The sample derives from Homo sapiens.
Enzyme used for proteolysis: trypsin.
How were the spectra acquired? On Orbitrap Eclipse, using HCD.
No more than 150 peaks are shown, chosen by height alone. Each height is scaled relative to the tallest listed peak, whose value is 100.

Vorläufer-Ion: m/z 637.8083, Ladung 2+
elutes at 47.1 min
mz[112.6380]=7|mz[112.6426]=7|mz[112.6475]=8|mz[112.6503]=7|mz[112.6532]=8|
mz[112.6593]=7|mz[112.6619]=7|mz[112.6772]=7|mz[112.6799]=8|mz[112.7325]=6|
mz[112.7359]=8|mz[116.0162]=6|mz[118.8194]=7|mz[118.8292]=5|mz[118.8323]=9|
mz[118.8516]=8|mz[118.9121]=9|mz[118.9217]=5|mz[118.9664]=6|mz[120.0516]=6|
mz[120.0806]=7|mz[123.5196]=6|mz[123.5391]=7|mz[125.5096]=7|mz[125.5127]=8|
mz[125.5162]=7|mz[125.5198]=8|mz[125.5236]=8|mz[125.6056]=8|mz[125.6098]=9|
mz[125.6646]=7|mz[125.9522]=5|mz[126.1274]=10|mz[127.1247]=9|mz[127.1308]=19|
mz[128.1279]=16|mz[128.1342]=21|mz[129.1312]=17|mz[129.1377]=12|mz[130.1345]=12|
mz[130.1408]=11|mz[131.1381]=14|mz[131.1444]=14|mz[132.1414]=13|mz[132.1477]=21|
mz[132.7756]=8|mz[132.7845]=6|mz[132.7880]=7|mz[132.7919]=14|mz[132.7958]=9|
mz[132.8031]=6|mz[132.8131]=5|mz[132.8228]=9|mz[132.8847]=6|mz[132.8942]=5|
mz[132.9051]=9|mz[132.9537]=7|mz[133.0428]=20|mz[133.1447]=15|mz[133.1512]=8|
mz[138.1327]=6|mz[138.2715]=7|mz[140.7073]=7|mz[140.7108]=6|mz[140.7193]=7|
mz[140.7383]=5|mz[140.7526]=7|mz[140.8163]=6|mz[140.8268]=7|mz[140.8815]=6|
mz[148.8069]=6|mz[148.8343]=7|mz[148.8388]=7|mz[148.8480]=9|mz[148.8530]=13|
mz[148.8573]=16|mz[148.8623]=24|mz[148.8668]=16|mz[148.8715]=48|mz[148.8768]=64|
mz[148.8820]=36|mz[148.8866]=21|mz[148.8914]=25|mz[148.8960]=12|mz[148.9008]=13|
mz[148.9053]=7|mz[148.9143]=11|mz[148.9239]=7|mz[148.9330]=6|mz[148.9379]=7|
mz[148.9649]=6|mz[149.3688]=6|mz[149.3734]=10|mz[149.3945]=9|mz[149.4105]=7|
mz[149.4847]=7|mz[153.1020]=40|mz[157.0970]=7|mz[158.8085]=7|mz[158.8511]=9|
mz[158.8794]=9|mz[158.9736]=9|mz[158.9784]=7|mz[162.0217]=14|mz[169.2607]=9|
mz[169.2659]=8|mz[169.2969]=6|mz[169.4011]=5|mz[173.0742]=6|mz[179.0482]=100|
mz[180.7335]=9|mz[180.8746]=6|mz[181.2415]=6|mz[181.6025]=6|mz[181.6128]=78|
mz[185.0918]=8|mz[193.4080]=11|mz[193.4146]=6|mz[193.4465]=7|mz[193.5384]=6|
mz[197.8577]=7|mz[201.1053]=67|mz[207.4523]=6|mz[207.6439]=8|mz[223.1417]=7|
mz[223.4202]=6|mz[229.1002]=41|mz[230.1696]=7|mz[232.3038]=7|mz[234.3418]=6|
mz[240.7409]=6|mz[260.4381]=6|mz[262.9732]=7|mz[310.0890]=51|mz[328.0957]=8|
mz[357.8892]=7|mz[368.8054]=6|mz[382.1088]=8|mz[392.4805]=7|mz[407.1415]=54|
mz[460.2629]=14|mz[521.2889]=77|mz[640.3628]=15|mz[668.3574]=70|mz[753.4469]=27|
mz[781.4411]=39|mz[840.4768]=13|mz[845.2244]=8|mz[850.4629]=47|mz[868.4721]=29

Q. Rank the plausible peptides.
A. (tmtpro)-TDFLSPMC(cam)
How sure: near certain

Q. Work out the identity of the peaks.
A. F immonium (120.08); reporter ion (126.13); reporter ion (127.12); reporter ion (127.13); reporter ion (128.13); reporter ion (128.13); reporter ion (129.13); reporter ion (129.14); reporter ion (130.13); reporter ion (130.14); reporter ion (131.14); reporter ion (131.14); reporter ion (132.14); reporter ion (132.15); C(cam) immonium (133.04); reporter ion (133.14); reporter ion (133.15); y1 (179.05); y2 (310.09); y3 (407.14); b2 (521.29); a3 (640.36); b3 (668.36); a4 (753.45); b4 (781.44); a5 (840.48); b5-H2O (850.46); b5 (868.47)

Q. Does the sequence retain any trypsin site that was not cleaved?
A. The peptide contains none.